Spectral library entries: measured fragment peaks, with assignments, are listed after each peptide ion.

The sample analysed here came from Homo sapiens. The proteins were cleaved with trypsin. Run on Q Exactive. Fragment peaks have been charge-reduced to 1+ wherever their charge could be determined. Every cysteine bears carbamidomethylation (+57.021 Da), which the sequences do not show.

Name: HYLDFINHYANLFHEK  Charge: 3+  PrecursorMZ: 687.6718
	(276.156 1%) = y2
	(301.129 4%) = b2
	(396.206 1%) = b3-18
	(413.212 5%) = y3
	(529.241 5%) = b4
	(560.283 3%) = y4
	(648.315 2%) = a5
	(676.310 5%) = b5
	(713.346 1%)
	(746.363 1%)
	(787.409 3%) = y6
	(789.391 3%) = b6
	(859.448 2%)
	(903.439 4%) = b7
	(905.437 1%)
	(962.470 2%) = y15^2
	(999.487 1%)
	(1012.499 2%) = a8
	(1021.513 2%) = y8
	(1022.499 2%)
	(1024.474 1%)
	(1040.495 10%) = b8
	(1140.551 2%) = y9-18
	(1158.572 6%) = y9
	(1175.568 3%) = a9
	(1203.559 7%) = b9
	(1238.568 2%)
	(1256.585 2%) = b10-18
	(1273.605 5%)
	(1373.623 3%)
	(1388.642 4%) = b11
	(1501.727 4%) = b12
	(1532.766 3%) = y12
	(1613.764 1%)
	(1647.789 5%) = y13
	(1714.884 4%)
	(1743.859 2%) = y14-17
	(1760.875 9%) = y14
	(1785.848 5%) = b14
	(1914.899 8%) = b15
	(1924.948 3%)
	(1932.908 3%)
	(2043.978 20%)
	(2060.998 100%) = precursor
Chance of being right: 0.99

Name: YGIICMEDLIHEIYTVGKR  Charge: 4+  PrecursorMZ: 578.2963
	(216.079 3%)
	(221.091 5%) = b2
	(246.124 2%)
	(264.082 7%)
	(274.121 3%) = int. IC
	(292.075 3%)
	(334.175 13%) = b3
	(358.174 3%)
	(359.159 2%)
	(360.234 16%) = y3
	(376.117 2%) = int. MED
	(380.193 4%) = int. IHE
	(381.123 4%)
	(419.264 5%) = a4
	(421.121 5%) = int. CME
	(447.260 7%) = b4
	(459.302 11%) = y4
	(461.207 2%)
	(466.215 3%)
	(489.202 3%) = int. MEDL
	(494.208 2%)
	(512.941 2%)
	(536.147 9%) = int. CMED
	(560.352 16%) = y5
	(602.281 2%)
	(605.977 2%)
	(607.293 4%) = b5
	(608.301 6%)
	(609.344 6%)
	(621.234 4%)
	(649.230 7%)
	(707.892 3%)
	(716.314 2%)
	(724.417 9%)
	(762.321 2%)
	(794.879 2%)
	(836.499 15%) = y7
	(868.386 2%)
	(934.446 2%)
	(965.544 13%) = y8
	(1012.457 4%)
	(1028.420 8%)
	(1102.600 56%) = y9
	(1141.503 7%)
	(1215.684 10%) = y10
	(1328.768 13%) = y11
	(1425.782 2%) = y12-18
	(1443.805 40%) = y12
	(1473.676 10%)
	(1554.829 12%) = y13-18
	(1572.826 5%)
	(1572.841 46%) = y13
	(1582.815 2%)
	(1688.855 2%)
	(1703.879 55%) = y14
	(1828.874 2%)
	(1845.897 16%) = y15-18
	(1850.899 2%)
	(1863.910 100%) = y15
	(1976.993 35%) = y16
	(1980.006 2%)
	(2091.083 5%)
	(2293.140 3%)
	(2310.162 2%) = precursor
Chance of being right: 0.99